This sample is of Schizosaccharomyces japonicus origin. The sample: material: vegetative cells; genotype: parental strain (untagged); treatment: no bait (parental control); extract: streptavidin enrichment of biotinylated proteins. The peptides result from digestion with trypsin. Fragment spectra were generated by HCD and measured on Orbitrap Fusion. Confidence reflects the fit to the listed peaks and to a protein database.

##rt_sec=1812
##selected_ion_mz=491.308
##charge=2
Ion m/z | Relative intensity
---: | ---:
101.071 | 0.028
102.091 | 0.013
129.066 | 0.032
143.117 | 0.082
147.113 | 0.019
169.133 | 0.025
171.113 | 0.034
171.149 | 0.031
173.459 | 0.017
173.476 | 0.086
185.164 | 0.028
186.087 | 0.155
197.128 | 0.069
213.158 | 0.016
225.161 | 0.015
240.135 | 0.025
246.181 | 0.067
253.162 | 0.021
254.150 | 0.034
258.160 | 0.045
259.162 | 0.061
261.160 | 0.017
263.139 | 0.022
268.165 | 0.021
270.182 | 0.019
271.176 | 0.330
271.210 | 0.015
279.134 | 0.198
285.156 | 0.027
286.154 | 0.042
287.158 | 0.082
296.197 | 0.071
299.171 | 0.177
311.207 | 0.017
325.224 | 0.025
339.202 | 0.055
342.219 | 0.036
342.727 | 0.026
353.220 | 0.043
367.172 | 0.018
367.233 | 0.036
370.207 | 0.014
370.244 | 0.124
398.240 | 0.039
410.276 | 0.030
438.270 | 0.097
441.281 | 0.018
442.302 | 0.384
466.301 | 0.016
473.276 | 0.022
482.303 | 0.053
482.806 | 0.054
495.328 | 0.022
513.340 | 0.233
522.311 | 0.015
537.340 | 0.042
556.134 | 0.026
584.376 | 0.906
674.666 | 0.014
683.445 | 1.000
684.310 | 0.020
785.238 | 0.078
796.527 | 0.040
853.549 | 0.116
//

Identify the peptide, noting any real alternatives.
GAGLVAAPVVK, 0.99

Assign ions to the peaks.
* 683.445 = y7
* 584.376 = y6
* 442.302 = y4
* 271.176 = a4
* 513.340 = y5
* 299.171 = b4
* 186.087 = b3
* 370.244 = a5
* 853.549 = y9
* 143.117 = internal GL-28
* 296.197 = internal PVV
* 197.128 = internal PV
* 246.181 = y2
* 339.202 = internal VAAP
* 482.806 = parent-18^2 isotope
* 482.303 = parent-18^2
* 796.527 = y8
* 398.240 = b5
* 367.233 = internal APVV
* 171.113 = internal GL
* 129.066 = b2
* 101.071 = a2
* 185.164 = internal LV-28
* 169.133 = internal PV-28
* 240.135 = internal AAP
* 268.165 = internal APV
* 270.182 = internal GLV
* 147.113 = y1
* 213.158 = internal LV